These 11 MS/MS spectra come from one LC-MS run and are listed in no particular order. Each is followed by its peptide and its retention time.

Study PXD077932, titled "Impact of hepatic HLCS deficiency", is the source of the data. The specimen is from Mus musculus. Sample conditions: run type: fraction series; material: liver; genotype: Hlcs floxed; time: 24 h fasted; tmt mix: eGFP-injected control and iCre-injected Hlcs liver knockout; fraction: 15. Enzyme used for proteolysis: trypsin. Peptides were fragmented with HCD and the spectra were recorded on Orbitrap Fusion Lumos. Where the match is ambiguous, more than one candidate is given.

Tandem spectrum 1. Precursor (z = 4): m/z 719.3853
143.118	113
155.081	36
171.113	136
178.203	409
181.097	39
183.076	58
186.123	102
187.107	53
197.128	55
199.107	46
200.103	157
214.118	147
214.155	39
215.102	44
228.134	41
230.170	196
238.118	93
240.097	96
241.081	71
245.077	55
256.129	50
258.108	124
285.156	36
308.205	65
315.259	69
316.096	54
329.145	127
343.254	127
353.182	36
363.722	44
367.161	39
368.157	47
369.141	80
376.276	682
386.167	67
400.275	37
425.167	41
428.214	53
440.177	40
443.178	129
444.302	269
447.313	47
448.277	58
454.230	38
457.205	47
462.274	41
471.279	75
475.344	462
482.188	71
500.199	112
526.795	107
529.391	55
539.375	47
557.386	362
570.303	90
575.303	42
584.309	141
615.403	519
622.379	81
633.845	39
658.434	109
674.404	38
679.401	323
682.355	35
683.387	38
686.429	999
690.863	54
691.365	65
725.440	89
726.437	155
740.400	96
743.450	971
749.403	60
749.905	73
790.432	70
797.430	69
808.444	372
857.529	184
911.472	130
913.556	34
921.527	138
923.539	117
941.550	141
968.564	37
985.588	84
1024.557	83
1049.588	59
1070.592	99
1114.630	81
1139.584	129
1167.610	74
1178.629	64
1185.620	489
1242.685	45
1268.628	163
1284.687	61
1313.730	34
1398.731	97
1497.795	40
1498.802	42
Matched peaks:
376.276: y1
475.344: y2
622.379: y3
679.401: y4
808.444: y5
921.527: y6
1049.588: y7
1178.629: y8
343.254: b1
444.302: b2
557.386: b3
686.429: b4
743.450: b5
941.550: b7
1070.592: b8
1185.620: b9
1284.687: b10
1398.731: b11
1497.795: b12
615.403: y4-CH4SO
790.432: y5-H2O
857.529: y6-CH4SO
985.588: y7-CH4SO
1114.630: y8-CH4SO
1242.685: y9-CH4SO
1313.730: y10-CH4SO
539.375: b3-H2O
725.440: b5-H2O
923.539: b7-H2O
1167.610: b9-H2O
315.259: a1
529.391: a3
658.434: a4
913.556: a7
143.118: int VA-CO
155.081: int GP
171.113: int VA
181.097: int PT-H2O
186.123: int VN-CO
187.107: int DV-CO
199.107: int PT
200.103: int AQ
214.118: int VN
215.102: int DV
238.118: int GPT-H2O
240.097: int QE-H2O
245.077: int ED
256.129: int GPT
258.108: int QE
285.156: int NVA
329.145: int DVN
368.157: int QEQ-H2O
386.167: int QEQ
428.214: int DVNV
443.178: int PTED
457.205: int AQEQ
230.170: cleaved tag
1498.802: b12 M+1
Call: (+229.16)-ITLEGPTEDVNVAQEQIEGM(+15.99)VK(+229.16) (99%)
tR = 65.3 min

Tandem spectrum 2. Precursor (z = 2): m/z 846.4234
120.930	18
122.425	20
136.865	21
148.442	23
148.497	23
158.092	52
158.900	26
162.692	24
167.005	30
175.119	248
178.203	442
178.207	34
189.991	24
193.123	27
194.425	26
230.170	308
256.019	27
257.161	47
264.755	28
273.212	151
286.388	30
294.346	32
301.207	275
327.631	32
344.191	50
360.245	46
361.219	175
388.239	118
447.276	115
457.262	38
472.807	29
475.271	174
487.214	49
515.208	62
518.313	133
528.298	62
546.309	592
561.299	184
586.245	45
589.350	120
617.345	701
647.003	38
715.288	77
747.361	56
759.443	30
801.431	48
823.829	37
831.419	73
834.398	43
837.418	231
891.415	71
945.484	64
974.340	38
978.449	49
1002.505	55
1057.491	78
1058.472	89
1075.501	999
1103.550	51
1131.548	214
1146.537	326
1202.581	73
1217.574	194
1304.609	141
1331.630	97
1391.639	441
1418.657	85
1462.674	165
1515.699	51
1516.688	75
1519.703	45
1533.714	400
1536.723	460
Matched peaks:
175.119: y1
361.219: y3
561.299: y5
747.361: y7
834.398: y8
891.415: y9
978.449: y10
1075.501: y11
1146.537: y12
1217.574: y13
1304.609: y14
1391.639: y15
301.207: b1
388.239: b2
475.271: b3
546.309: b4
617.345: b5
801.431: b7
945.484: b9
1002.505: b10
1131.548: b11
1202.581: b12
1331.630: b13
1418.657: b14
158.092: y1-NH3
257.161: y2-NH3
344.191: y3-NH3
1057.491: y11-H2O
1058.472: y11-NH3
457.262: b3-H2O
528.298: b4-H2O
273.212: a1
360.245: a2
447.276: a3
518.313: a4
589.350: a5
1103.550: a11
837.418: parent-H2O²⁺
515.208: int PSGSGE
230.170: cleaved tag
Call: (+229.16)-ASSAAPSGSGEAESVR (99%)
tR = 23.4 min

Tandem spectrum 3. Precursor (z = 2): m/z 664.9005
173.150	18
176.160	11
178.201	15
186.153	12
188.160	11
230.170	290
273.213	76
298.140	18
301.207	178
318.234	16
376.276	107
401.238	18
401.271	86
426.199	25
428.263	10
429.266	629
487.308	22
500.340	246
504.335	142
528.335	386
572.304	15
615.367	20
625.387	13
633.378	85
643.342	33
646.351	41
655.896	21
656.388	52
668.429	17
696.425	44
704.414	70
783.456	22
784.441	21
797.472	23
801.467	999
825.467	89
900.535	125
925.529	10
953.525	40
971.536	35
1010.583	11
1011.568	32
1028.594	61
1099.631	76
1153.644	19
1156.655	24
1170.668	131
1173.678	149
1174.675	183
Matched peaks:
376.276: y1
504.335: y2
633.378: y3
704.414: y4
801.467: y5
401.238: y5²⁺
900.535: y6
1028.594: y7
301.207: b1
429.266: b2
528.335: b3
625.387: b4
696.425: b5
825.467: b6
953.525: b7
487.308: y2-NH3
615.367: y3-H2O
783.456: y5-H2O
784.441: y5-NH3
1010.583: y7-H2O
1011.568: y7-NH3
273.213: a1
401.271: a2
500.340: a3
668.429: a5
797.472: a6
925.529: a7
655.896: parent-H2O²⁺
656.388: parent-NH3²⁺
298.140: int PAE
426.199: int PAEQ
230.170: cleaved tag
Call: (+229.16)-AQVPAEQK(+229.16) (99%)
tR = 29.5 min

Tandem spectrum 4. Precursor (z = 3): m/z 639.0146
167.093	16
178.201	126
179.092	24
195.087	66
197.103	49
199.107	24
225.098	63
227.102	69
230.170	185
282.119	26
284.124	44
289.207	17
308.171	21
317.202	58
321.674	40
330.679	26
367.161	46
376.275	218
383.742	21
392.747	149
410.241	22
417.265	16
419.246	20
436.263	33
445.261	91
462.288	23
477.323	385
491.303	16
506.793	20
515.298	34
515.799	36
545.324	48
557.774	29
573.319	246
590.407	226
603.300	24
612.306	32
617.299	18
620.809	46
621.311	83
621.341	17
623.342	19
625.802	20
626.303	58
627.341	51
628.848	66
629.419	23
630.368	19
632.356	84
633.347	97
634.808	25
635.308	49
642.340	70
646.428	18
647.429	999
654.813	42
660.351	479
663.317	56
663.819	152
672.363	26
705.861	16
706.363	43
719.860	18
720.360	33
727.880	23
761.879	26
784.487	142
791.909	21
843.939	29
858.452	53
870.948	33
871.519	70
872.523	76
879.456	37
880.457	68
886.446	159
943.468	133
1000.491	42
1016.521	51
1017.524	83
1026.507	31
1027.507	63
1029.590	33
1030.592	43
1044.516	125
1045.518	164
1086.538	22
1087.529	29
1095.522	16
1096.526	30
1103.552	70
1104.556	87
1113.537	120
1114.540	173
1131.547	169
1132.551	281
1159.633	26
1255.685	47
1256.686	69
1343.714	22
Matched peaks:
376.275: y1
477.323: y2
590.407: y3
647.429: y4
784.487: y5
392.747: y5²⁺
871.519: y6
436.263: y6²⁺
1029.590: y8
515.298: y8²⁺
1255.685: y10
317.202: b1
445.261: b2
573.319: b3
660.351: b4
886.446: b6
943.468: b7
1044.516: b8
1131.547: b9
634.808: b10²⁺
663.317: b11²⁺
719.860: b12²⁺
629.419: y4-H2O
383.742: y5-H2O²⁺
642.340: b4-H2O
1026.507: b8-H2O
1113.537: b9-H2O
625.802: b10-H2O²⁺
289.207: a1
417.265: a2
545.324: a3
632.356: a4
858.452: a6
1016.521: a8
1103.552: a9
167.093: int HG-CO
195.087: int HG
197.103: int SH-CO
199.107: int PE-CO
225.098: int SH
227.102: int PE
282.119: int SHG
284.124: int PEG
308.171: int HGL
230.170: cleaved tag
515.799: y8²⁺ M+1
872.523: y6 M+1
1104.556: a9 M+1
1256.686: y10 M+1
Call: (+229.16)-SQQSPEGTSHGLTK(+229.16) (99%)
tR = 27.0 min

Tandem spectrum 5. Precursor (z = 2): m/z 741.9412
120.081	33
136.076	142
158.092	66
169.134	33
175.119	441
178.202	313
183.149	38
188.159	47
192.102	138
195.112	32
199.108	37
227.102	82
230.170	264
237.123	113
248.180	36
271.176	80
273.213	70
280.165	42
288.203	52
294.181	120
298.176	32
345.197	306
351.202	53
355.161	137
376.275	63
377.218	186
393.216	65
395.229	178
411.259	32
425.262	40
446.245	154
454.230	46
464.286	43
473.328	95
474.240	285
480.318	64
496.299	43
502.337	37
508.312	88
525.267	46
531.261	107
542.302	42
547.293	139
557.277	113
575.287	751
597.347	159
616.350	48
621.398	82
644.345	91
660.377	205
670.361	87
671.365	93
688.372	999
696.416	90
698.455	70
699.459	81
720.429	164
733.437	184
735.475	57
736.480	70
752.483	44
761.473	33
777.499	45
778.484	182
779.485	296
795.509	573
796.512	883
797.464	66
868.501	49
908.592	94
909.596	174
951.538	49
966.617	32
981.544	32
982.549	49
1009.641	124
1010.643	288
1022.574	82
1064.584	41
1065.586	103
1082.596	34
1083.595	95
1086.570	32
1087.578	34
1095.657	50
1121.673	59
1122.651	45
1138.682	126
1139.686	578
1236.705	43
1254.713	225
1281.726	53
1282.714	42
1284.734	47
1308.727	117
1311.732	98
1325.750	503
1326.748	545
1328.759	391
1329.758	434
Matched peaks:
175.119: y1
288.203: y2
502.337: y4
698.455: y6
795.509: y7
908.592: y8
1009.641: y9
1138.682: y10
345.197: b1
474.240: b2
575.287: b3
688.372: b4
981.544: b7
1082.596: b8
158.092: y1-NH3
271.176: y2-NH3
777.499: y7-H2O
778.484: y7-NH3
557.277: b3-H2O
670.361: b4-H2O
1064.584: b8-H2O
446.245: a2
547.293: a3
660.377: a4
280.165: int PVT-H2O
294.181: int PPV
298.176: int PVT
395.229: int PPVT
411.259: int PVTI
508.312: int PPVTI
621.398: int PPVTIL
230.170: cleaved tag
Call: (+229.16)-DETIPPVTILR (99%)
tR = 60.7 min

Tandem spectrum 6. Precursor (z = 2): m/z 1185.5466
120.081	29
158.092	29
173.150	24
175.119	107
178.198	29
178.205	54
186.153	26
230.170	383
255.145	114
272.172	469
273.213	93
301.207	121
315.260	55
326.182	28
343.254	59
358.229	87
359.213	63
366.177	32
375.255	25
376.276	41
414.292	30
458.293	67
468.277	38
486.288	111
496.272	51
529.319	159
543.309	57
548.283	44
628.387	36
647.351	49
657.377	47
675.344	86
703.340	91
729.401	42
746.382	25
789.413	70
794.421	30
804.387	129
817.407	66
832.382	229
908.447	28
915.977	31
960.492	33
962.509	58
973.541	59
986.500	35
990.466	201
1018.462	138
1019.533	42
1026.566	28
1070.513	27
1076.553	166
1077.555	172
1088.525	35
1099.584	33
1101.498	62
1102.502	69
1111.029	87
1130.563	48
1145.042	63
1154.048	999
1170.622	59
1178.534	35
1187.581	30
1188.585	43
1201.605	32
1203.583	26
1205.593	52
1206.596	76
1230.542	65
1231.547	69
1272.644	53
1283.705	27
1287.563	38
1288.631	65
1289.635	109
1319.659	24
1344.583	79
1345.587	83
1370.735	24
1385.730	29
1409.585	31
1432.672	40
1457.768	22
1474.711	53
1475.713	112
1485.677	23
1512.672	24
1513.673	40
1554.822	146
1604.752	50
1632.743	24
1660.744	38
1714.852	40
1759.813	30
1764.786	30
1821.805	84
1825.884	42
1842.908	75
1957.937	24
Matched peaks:
175.119: y1
272.172: y2
548.283: y4
647.351: y5
794.421: y6
962.509: y8
1019.533: y9
1076.553: y10
1205.593: y11
301.207: b1
358.229: b2
486.288: b3
543.309: b4
703.340: b5
832.382: b6
1018.462: b7
158.092: y1-NH3
255.145: y2-NH3
1187.581: y11-H2O
1288.631: y12-CH4SO
1474.711: y13-CH4SO
468.277: b3-H2O
1101.498: b8-CH4SO
1230.542: b9-CH4SO
1287.563: b10-CH4SO
1344.583: b11-CH4SO
1512.672: b13-CH4SO
273.213: a1
458.293: a3
675.344: a5
804.387: a6
990.466: a7
120.081: immonium F
230.170: cleaved tag
1077.555: y10 M+1
1102.502: b8-CH4SO M+1
1188.585: y11-H2O M+1
1206.596: y11 M+1
1231.547: b9-CH4SO M+1
1345.587: b11-CH4SO M+1
1513.673: b13-CH4SO M+1
Call: (+229.16)-AGQGC(+57.02)EWM(+15.99)EGGPAFVFEPR (99%)
Further peaks fit a co-eluting peptide: (+229.16)-IADQC(+57.02)PSSLAIQENANALAR (2+, m/z 1186.11): b2 414.292, b3 529.319, b4 657.377, y7 729.401, b5 817.407, y9 986.500, b8 1088.525, y10 1099.584, y11 1170.622, b9 1201.605, b10 1272.644, y12 1283.705, y13 1370.735, b11 1385.730, y14 1457.768, y15 1554.822, y16 1714.852, y17 1842.908, y18 1957.937
tR = 65.0 min

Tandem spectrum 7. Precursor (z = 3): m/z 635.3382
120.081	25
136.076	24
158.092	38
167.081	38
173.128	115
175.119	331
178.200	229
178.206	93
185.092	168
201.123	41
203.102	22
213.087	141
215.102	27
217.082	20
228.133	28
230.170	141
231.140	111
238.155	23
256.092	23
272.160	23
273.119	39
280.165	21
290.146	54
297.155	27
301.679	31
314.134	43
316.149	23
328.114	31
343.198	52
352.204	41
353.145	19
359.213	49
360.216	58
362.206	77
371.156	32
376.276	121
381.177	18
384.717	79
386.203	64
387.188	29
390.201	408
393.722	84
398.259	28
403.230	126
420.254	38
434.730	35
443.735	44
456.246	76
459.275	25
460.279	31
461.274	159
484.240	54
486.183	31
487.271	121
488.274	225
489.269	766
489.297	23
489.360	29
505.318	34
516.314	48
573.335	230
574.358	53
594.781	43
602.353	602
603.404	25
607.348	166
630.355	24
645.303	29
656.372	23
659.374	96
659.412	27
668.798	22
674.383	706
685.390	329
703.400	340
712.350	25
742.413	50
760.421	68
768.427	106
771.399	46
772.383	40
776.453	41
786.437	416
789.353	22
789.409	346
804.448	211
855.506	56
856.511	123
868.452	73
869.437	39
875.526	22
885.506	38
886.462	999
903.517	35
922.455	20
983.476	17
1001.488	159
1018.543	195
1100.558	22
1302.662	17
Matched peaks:
175.119: y1
290.146: y2
403.230: y3
516.314: y4
573.335: y5
674.383: y6
789.409: y7
886.462: y8
443.735: y8²⁺
1001.488: y9
1100.558: y10
1302.662: y12
390.201: b1
489.269: b2
602.353: b3
703.400: b4
804.448: b5
903.517: b6
1018.543: b7
158.092: y1-NH3
273.119: y2-NH3
386.203: y3-NH3
656.372: y6-H2O
771.399: y7-H2O
772.383: y7-NH3
868.452: y8-H2O
869.437: y8-NH3
434.730: y8-H2O²⁺
983.476: y9-H2O
685.390: b4-H2O
786.437: b5-H2O
885.506: b6-H2O
362.206: a1
461.274: a2
574.358: a3
776.453: a5
875.526: a6
173.128: int TV-CO
185.092: int DP-CO
201.123: int TV
203.102: int TT
213.087: int DP
215.102: int VD
217.082: int DT
272.160: int TGI
314.134: int PDT
316.149: int TVD
328.114: int DPD
371.156: int PDTG
387.188: int DTGI
484.240: int PDTGI
230.170: cleaved tag
Call: (+229.16)-C(+57.02)VLTTVDPDTGIIDR (99%)
tR = 60.2 min

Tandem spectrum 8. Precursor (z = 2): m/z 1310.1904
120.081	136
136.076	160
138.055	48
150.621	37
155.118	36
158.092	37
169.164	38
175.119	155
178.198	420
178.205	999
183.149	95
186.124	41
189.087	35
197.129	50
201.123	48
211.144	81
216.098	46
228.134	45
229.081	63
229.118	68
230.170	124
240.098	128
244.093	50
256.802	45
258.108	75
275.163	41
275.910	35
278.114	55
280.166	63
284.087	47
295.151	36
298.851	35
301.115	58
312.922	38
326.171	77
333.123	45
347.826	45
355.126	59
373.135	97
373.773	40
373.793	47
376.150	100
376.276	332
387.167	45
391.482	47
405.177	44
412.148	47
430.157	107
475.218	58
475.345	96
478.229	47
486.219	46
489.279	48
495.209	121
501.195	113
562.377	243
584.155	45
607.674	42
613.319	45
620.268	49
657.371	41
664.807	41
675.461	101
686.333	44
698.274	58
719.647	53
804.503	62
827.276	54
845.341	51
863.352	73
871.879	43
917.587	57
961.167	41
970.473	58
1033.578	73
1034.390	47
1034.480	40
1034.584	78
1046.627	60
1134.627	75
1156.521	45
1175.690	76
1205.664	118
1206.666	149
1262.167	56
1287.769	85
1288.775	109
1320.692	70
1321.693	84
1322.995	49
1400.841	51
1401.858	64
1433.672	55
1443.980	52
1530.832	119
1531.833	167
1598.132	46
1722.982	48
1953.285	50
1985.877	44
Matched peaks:
376.276: y1
475.345: y2
562.377: y3
675.461: y4
804.503: y5
917.587: y6
1046.627: y7
1287.769: y9
258.108: b2
373.135: b3
430.157: b4
501.195: b5
863.352: b8
240.098: b2-H2O
355.126: b3-H2O
412.148: b4-H2O
698.274: b7-H2O
845.341: b8-H2O
216.098: int GAS
244.093: int DGA
301.115: int QDG
387.167: int FQE-H2O
405.177: int FQE
120.081: immonium F
230.170: cleaved tag
1288.775: y9 M+1
Call: (+42.01)-SQDGASQFQEVILQELELSVK(+229.16) (99%)
tR = 81.6 min

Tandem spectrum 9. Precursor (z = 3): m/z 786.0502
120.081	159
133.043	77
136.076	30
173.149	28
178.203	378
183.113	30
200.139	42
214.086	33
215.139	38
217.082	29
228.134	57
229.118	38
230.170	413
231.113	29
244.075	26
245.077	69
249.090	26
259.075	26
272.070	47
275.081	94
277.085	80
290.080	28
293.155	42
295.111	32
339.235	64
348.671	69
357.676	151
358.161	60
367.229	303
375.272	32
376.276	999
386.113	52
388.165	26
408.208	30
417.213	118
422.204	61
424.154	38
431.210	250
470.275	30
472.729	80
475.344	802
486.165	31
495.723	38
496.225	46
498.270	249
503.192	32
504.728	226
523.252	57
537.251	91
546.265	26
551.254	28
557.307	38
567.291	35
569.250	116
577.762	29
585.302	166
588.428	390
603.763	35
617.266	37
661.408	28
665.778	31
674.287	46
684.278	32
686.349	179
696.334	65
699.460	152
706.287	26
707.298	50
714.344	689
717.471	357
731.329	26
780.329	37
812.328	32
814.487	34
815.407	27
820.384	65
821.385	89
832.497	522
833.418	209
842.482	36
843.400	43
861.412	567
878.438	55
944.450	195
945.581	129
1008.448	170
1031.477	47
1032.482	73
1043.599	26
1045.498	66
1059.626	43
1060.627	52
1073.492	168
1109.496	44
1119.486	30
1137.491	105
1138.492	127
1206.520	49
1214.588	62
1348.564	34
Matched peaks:
376.276: y1
475.344: y2
588.428: y3
717.471: y4
832.497: y5
945.581: y6
1059.626: y7
367.229: b1
498.270: b2
585.302: b3
293.155: b3²⁺
714.344: b4
357.676: b4²⁺
861.412: b5
431.210: b5²⁺
1008.448: b6
504.728: b6²⁺
1137.491: b7
569.250: b7²⁺
706.287: b9²⁺
699.460: y4-H2O
814.487: y5-H2O
567.291: b3-H2O
696.334: b4-H2O
348.671: b4-H2O²⁺
843.400: b5-H2O
422.204: b5-H2O²⁺
944.450: b6-CH4SO
495.723: b6-H2O²⁺
1073.492: b7-CH4SO
1119.486: b7-H2O
339.235: a1
470.275: a2
557.307: a3
686.349: a4
833.418: a5
1109.496: a7
200.139: int NL-CO
217.082: int SE
228.134: int NL
229.118: int LD
245.077: int DE
249.090: int M(+15.99)E-CO
259.075: int M(+15.99)E-H2O
272.070: int EC(+57.02)-H2O
275.081: int C(+57.02)N
277.085: int M(+15.99)E
290.080: int EC(+57.02)
295.111: int FM(+15.99)
358.161: int LDE
388.165: int C(+57.02)NL
424.154: int EFM(+15.99)
503.192: int C(+57.02)NLD
120.081: immonium F
133.043: immonium C(cam)
230.170: cleaved tag
496.225: b6-H2O²⁺ M+1
1060.627: y7 M+1
1138.492: b7 M+1
Call: (+229.16)-HMSEFM(+15.99)EC(+57.02)NLDELVK(+229.16) (99%)
tR = 60.6 min

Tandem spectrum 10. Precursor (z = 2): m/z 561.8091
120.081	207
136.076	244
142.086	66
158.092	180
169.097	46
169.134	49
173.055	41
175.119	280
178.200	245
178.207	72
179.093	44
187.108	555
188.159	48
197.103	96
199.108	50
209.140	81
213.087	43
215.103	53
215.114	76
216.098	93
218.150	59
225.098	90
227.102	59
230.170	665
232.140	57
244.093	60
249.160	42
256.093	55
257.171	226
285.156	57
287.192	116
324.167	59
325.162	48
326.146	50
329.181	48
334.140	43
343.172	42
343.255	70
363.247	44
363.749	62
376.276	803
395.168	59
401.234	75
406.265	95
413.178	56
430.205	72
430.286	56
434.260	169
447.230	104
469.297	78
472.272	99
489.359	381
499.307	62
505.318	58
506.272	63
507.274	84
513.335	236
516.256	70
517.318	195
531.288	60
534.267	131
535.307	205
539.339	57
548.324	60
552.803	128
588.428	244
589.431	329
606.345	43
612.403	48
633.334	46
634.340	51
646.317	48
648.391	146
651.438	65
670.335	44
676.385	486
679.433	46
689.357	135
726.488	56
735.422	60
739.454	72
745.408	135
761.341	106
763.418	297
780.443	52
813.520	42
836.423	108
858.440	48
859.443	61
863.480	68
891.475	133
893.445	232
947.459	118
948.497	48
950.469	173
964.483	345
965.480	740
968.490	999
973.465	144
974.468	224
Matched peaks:
175.119: y1
232.140: y2
447.230: y4
689.357: y6
836.423: y7
287.192: b1
434.260: b2
676.385: b4
763.418: b5
891.475: b6
948.497: b7
158.092: y1-NH3
215.114: y2-NH3
343.172: y3-NH3
430.205: y4-NH3
745.408: b5-H2O
406.265: a2
535.307: a3
648.391: a4
735.422: a5
863.480: a6
552.803: parent-H2O²⁺
329.181: int ISQ
120.081: immonium F
230.170: cleaved tag
Call: (+229.16)-GFEISQGR (98%)
tR = 40.6 min

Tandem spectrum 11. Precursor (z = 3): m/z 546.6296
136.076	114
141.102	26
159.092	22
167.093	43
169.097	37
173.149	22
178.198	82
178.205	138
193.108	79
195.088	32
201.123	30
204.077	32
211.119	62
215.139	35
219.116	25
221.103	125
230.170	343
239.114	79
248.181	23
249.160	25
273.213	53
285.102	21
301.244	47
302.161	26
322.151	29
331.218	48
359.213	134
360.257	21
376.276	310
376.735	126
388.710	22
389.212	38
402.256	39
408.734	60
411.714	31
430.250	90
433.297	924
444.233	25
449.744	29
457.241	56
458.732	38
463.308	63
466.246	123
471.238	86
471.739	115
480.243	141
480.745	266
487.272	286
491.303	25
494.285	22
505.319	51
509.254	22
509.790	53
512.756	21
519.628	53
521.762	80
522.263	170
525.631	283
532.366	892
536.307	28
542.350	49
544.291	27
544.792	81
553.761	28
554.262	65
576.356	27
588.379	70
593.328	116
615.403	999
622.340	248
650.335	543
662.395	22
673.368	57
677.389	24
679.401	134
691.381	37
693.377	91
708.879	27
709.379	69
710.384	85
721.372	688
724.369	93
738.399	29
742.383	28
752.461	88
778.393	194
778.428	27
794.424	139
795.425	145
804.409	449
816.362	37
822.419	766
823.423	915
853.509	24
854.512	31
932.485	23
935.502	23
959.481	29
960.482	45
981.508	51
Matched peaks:
376.276: y1
433.297: y2
532.366: y3
679.401: y4
408.734: y5²⁺
359.213: b1
430.250: b2
487.272: b3
650.335: b4
721.372: b5
822.419: b6
959.481: b7
480.243: b7²⁺
553.761: b8²⁺
615.403: y4-CH4SO
752.461: y5-CH4SO
376.735: y5-CH4SO²⁺
853.509: y6-CH4SO
804.409: b6-H2O
471.238: b7-H2O²⁺
331.218: a1
402.256: a2
622.340: a4
693.377: a5
794.424: a6
211.119: int TH-CO
221.103: int TH-H2O
239.114: int TH
285.102: int HM(+15.99)
136.076: immonium Y
230.170: cleaved tag
Call: (+229.16)-EAGYATHM(+15.99)VGK(+229.16) (99%)
tR = 29.5 min